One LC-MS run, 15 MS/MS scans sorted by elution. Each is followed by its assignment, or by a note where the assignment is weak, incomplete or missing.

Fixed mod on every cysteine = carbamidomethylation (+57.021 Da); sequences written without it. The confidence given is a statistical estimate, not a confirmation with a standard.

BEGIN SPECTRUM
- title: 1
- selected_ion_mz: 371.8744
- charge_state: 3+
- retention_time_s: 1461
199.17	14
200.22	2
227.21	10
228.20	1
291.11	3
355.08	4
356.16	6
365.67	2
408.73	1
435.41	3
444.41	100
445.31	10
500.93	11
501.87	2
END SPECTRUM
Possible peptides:
#1 IIASAHITCK [0.90]
Identified fragments: 199.17 = a2; 227.21 = b2; 356.16 = y6-H2O^2+; 435.41 = y8-H2O^2+; 444.41 = y8^2+; 500.93 = y9^2+

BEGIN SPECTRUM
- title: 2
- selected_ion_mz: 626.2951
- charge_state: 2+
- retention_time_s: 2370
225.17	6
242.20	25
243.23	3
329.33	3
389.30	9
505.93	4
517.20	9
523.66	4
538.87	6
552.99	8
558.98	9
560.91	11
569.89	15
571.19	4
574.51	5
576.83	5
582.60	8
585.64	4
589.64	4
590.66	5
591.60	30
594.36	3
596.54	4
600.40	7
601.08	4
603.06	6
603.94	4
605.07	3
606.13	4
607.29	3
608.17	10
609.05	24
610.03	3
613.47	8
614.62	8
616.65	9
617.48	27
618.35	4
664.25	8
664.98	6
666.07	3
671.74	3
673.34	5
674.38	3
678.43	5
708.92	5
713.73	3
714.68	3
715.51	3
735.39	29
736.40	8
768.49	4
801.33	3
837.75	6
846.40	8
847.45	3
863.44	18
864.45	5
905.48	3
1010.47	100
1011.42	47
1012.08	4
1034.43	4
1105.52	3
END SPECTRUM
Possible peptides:
#1 IQFQGSEDEAK [0.99]
Identified fragments: 225.17 = b2-NH3; 242.20 = b2; 329.33 = y3-H2O; 389.30 = b3; 517.20 = b4; 560.91 = y10-H2O^2+; 569.89 = y10^2+; 617.48 = precursor-H2O^2+; 678.43 = y6; 735.39 = y7; 736.40 = y7 isotope; 846.40 = y8-NH3; 847.45 = y8-NH3 isotope; 863.44 = y8; 864.45 = y8 isotope; 905.48 = b8; 1010.47 = y9; 1011.42 = y9 isotope; 1034.43 = b9; 1105.52 = b10

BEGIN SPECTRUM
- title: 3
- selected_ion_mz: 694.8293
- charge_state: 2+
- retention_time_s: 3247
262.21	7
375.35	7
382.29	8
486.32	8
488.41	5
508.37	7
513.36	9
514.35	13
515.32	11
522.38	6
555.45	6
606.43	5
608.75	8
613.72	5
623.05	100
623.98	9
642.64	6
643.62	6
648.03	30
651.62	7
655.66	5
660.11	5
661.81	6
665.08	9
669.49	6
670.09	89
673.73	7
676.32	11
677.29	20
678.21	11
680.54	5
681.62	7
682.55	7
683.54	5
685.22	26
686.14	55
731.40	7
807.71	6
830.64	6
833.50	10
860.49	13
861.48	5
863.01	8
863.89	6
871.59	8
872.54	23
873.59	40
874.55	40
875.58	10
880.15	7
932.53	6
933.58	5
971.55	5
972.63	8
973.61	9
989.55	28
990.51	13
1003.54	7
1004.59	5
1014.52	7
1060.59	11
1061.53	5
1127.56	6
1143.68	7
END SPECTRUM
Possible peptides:
#1 SGPSAEENEILDK [0.99]
Identified fragments: 262.21 = y2; 375.35 = y3; 382.29 = b5-H2O; 486.32 = y8-H2O^2+; 488.41 = y4; 623.05 = y11^2+; 686.14 = precursor-H2O^2+; 731.40 = y6; 860.49 = y7; 861.48 = y7 isotope; 971.55 = y8-H2O; 989.55 = y8; 990.51 = y8 isotope; 1014.52 = b10; 1060.59 = y9; 1061.53 = y9 isotope; 1127.56 = b11

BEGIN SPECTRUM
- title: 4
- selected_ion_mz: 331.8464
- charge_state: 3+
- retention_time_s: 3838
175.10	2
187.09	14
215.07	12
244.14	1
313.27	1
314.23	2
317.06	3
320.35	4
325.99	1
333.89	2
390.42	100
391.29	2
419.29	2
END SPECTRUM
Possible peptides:
#1 DVIDEFKK [0.90]
Identified fragments: 187.09 = a2; 215.07 = b2; 390.42 = y6^2+

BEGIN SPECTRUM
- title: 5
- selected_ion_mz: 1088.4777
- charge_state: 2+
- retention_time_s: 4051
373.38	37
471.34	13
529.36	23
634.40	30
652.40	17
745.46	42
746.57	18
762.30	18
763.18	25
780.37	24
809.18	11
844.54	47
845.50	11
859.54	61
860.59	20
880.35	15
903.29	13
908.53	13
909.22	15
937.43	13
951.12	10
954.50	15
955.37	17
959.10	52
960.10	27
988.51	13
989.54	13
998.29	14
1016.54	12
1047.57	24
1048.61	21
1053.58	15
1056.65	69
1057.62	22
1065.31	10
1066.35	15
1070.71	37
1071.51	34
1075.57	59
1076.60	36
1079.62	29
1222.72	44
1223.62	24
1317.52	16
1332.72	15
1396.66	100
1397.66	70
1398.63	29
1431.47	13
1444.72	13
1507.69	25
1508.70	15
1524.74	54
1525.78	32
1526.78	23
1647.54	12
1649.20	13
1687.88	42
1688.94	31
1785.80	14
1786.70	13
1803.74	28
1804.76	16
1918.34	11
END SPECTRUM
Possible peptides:
#1 GSDTGTYQCMSENSEGVLLK [0.99]
Identified fragments: 373.38 = y3; 529.36 = y5; 745.46 = y7; 746.57 = y7 isotope; 859.54 = y8; 860.59 = y8 isotope; 908.53 = y16^2+; 959.10 = y17^2+; 988.51 = y9; 1016.54 = y18^2+; 1075.57 = y10; 1076.60 = y10 isotope; 1079.62 = precursor-H2O^2+; 1317.52 = b12; 1431.47 = b13; 1647.54 = b15; 1785.80 = b17-H2O; 1803.74 = b17; 1804.76 = b17 isotope

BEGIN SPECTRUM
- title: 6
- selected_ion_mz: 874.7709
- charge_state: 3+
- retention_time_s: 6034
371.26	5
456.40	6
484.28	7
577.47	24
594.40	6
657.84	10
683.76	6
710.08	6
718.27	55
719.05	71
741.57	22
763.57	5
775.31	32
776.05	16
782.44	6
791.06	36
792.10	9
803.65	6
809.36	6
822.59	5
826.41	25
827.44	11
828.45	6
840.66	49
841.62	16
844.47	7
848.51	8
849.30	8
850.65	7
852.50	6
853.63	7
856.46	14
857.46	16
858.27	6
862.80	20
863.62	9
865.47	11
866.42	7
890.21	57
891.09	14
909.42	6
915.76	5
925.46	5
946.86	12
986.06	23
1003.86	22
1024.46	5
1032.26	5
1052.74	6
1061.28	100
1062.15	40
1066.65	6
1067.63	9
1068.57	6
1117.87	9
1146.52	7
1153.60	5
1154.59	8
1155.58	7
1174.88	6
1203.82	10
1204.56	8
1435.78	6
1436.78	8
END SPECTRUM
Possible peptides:
#1 ESDGIDNIVVVDNVPQVGPDRQEK [0.99]
Identified fragments: 371.26 = b4-H2O; 484.28 = b5-H2O; 577.47 = y10^2+; 683.76 = y12^2+; 741.57 = y13^2+; 775.31 = b15-H2O^2+; 791.06 = y14^2+; 840.66 = y15^2+; 844.47 = b8; 890.21 = y16^2+; 925.46 = b9-H2O; 946.86 = y17^2+; 1003.86 = y18^2+; 1024.46 = b10-H2O; 1032.26 = b20^2+; 1061.28 = y19^2+; 1117.87 = y20^2+; 1153.60 = y10; 1203.82 = y22^2+

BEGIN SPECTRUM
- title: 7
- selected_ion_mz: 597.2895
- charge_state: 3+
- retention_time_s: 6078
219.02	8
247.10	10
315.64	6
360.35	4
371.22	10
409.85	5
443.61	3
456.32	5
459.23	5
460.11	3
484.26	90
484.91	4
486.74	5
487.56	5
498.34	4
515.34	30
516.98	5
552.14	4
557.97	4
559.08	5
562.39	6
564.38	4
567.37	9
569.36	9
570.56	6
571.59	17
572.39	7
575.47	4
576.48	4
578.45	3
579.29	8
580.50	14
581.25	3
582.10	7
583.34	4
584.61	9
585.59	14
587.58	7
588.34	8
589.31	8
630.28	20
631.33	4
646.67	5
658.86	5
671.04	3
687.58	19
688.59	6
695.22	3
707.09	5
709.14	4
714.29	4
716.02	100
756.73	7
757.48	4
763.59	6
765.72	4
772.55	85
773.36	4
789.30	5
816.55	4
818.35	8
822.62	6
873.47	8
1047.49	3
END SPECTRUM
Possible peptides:
#1 ACLERGEGRLMGAIPC [0.98]
Identified fragments: 371.22 = y3-H2O; 456.32 = b4-H2O; 515.34 = b9^2+; 630.28 = b5; 631.33 = b5 isotope; 658.86 = y12^2+; 687.58 = b6; 688.59 = b6 isotope; 816.55 = b7; 873.47 = b8

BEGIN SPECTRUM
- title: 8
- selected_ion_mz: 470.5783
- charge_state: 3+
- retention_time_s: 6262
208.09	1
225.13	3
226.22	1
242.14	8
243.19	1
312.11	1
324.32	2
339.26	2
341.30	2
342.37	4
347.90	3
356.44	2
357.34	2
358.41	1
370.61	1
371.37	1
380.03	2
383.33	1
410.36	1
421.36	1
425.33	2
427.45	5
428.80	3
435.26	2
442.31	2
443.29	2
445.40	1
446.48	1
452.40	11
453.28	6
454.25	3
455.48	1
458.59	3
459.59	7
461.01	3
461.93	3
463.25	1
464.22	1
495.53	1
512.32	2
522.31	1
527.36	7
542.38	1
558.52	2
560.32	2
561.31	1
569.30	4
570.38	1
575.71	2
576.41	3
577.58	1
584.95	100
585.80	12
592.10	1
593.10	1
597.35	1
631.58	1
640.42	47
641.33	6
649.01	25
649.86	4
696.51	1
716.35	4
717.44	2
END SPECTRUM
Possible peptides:
#1 LQDSLHFFQFK [0.99]
Identified fragments: 225.13 = b2-NH3; 242.14 = b2; 347.90 = b6^2+; 357.34 = b3; 527.36 = y8^2+; 569.30 = y4; 570.38 = y4 isotope; 584.95 = y9^2+; 649.01 = y10^2+; 716.35 = y5; 717.44 = y5 isotope

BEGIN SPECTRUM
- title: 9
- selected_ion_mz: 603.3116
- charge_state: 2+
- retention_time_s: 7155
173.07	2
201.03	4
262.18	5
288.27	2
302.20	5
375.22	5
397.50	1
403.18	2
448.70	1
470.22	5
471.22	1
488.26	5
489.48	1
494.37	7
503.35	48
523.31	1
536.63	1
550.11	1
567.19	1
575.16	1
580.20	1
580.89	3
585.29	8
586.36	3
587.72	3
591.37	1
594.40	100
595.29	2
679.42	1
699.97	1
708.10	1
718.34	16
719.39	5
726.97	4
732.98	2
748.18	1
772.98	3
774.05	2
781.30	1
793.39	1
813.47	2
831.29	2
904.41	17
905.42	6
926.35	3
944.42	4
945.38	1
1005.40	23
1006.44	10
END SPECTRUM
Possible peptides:
#1 SLTWDDLISR [0.99]
Identified fragments: 173.07 = a2; 201.03 = b2; 262.18 = y2; 375.22 = y3; 470.22 = b4-H2O; 503.35 = y8^2+; 594.40 = precursor-H2O^2+; 718.34 = y6; 719.39 = y6 isotope; 813.47 = b7-H2O; 831.29 = b7; 904.41 = y7; 905.42 = y7 isotope; 926.35 = b8-H2O; 944.42 = b8; 945.38 = b8 isotope; 1005.40 = y8; 1006.44 = y8 isotope

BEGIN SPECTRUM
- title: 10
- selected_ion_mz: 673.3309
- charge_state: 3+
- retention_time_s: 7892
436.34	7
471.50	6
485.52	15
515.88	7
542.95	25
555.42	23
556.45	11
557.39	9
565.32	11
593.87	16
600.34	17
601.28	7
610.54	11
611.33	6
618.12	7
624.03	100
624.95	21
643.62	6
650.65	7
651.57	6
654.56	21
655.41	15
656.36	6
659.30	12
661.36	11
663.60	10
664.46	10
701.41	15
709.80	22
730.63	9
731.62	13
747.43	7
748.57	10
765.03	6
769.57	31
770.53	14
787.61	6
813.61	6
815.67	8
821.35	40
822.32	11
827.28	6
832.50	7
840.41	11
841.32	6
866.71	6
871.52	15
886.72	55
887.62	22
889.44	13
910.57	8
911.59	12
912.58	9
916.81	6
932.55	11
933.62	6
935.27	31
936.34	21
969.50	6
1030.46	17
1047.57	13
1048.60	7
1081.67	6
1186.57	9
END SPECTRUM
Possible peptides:
#1 APVFDELEEVGMTPEGGLK [0.90]
Identified fragments: 436.34 = y9-H2O^2+; 515.88 = b9^2+; 565.32 = b10^2+; 593.87 = b11^2+; 600.34 = y6; 601.28 = y6 isotope; 624.03 = y12^2+; 659.30 = b6; 701.41 = y7; 709.80 = b13^2+; 832.50 = y8; 889.44 = y9; 1030.46 = b9; 1186.57 = b11

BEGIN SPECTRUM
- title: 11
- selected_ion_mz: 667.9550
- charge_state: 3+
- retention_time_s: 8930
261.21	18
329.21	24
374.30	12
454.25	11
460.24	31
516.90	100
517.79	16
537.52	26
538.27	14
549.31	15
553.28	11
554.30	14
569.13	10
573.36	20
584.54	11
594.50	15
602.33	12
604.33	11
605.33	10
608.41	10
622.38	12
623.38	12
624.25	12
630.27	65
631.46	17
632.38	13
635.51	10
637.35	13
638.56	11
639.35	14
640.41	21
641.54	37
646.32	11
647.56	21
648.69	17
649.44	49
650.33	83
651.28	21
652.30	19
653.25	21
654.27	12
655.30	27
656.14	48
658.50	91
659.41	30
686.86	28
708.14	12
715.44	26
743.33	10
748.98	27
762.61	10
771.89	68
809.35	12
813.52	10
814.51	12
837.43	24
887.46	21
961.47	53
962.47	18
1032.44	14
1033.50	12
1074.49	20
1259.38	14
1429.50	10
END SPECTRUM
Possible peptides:
#1 DADGFSDPYCMLGIMPGR [0.90]
Identified fragments: 329.21 = y3; 460.24 = y4; 573.36 = y5; 630.27 = y6 or b11^2+; 686.86 = b12^2+; 708.14 = b7; 715.44 = b13^2+; 743.33 = y7; 748.98 = y13^2+; 771.89 = b14^2+; 837.43 = b15^2+; 1259.38 = b11; 1429.50 = b13

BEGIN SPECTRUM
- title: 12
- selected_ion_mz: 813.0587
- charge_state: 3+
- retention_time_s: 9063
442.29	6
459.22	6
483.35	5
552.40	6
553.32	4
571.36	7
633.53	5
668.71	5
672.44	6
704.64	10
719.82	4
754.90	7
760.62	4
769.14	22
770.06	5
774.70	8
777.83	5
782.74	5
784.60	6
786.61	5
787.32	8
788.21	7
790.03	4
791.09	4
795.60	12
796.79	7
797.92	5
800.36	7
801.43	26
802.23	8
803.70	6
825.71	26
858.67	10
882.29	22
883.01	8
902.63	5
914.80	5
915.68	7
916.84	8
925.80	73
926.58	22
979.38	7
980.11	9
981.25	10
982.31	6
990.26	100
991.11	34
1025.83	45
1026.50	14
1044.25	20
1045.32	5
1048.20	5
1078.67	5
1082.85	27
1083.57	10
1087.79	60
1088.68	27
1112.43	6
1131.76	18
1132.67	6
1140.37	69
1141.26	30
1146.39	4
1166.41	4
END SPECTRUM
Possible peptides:
#1 SADNAESLLEAASASDMKEWIAK [0.99]
Identified fragments: 459.22 = b5; 633.53 = y11^2+; 704.64 = y13^2+; 769.14 = y14^2+; 825.71 = y15^2+; 882.29 = y16^2+; 925.80 = y17^2+; 990.26 = y18^2+; 1025.83 = y19^2+; 1082.85 = y20^2+; 1083.57 = b11-H2O; 1140.37 = y21^2+

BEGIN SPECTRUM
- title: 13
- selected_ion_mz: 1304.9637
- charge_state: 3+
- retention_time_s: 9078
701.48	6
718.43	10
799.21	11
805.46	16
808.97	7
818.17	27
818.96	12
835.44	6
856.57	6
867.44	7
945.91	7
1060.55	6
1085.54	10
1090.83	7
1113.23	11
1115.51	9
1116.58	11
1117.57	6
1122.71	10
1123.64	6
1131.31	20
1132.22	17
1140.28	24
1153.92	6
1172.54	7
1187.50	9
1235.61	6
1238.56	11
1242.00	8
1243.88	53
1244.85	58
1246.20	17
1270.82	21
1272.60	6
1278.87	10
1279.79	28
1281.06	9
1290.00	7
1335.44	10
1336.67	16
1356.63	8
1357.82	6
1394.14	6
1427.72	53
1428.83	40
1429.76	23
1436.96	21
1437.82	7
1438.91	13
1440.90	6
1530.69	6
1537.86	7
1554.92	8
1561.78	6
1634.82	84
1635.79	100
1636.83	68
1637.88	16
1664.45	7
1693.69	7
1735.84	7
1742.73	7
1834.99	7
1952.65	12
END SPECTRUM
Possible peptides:
#1 LQTGEVVESVKDAAPEFYDTVPTTGYFYSGANTEVK [0.90]
Identified fragments: 701.48 = y7-NH3; 718.43 = y7; 805.46 = y8; 818.17 = y15^2+; 856.57 = b8; 867.44 = y16^2+; 1090.83 = b20^2+; 1115.51 = y10; 1140.28 = b21^2+; 1243.88 = y22^2+; 1278.87 = y11 or y23^2+; 1281.06 = b24-H2O^2+ or b24-NH3^2+; 1290.00 = b24^2+; 1335.44 = y12; 1356.63 = b13; 1357.82 = b13 isotope; 1427.72 = b14; 1428.83 = b14 isotope; 1537.86 = y14; 1554.92 = b28^2+; 1634.82 = y15; 1635.79 = b16-H2O; 1636.83 = b16-H2O isotope; 1834.99 = y17

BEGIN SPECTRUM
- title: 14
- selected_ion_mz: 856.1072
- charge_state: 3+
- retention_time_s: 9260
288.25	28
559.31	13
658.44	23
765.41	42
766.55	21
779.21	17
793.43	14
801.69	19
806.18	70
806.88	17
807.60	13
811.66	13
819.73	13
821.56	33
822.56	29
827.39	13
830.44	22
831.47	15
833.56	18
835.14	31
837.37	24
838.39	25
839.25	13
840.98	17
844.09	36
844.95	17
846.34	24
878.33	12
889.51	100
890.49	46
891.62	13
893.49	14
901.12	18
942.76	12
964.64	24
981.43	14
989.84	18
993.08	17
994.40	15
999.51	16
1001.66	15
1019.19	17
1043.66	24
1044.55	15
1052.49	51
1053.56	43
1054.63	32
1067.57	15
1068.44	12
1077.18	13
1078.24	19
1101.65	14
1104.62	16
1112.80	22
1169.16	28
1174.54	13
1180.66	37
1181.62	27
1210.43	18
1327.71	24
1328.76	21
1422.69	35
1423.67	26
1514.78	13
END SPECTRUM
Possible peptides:
#1 IVENLLTDYLANNEANEALTAFK [0.90]
Identified fragments: 765.41 = b7-H2O; 766.55 = b7-H2O isotope; 779.21 = y7; 835.14 = y15^2+; 837.37 = b15^2+; 893.49 = y8; 964.64 = y9; 994.40 = b18^2+; 999.51 = y18^2+; 1101.65 = b20^2+; 1174.54 = b10

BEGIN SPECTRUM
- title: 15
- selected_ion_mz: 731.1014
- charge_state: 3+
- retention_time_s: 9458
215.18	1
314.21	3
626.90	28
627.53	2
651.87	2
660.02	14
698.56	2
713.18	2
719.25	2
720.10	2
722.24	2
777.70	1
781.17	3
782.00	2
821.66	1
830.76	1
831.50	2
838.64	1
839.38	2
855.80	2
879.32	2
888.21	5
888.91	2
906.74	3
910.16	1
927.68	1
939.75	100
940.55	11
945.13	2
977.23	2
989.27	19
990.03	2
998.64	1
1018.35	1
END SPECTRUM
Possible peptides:
#1 TLVPAGVSAVIITALHPLGYAK [0.60]
Identified fragments: 314.21 = b3; 626.90 = y19^3+; 660.02 = y20^3+; 939.75 = y19^2+; 989.27 = y20^2+

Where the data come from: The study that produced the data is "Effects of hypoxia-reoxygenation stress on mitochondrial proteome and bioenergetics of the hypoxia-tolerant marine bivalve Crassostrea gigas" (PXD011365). organism=Magallana gigas. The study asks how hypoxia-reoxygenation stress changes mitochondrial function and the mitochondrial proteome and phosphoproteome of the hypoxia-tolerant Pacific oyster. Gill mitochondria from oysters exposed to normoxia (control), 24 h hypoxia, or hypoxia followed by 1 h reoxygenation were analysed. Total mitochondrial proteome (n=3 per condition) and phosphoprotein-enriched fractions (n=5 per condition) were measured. Sample conditions: material: gill mitochondria; extract: phosphoprotein-enriched mitochondrial proteins. The digesting enzyme was trypsin. Tandem mass spectra were obtained by CID. Fragment masses are of low resolution, good to about 0.5 m/z.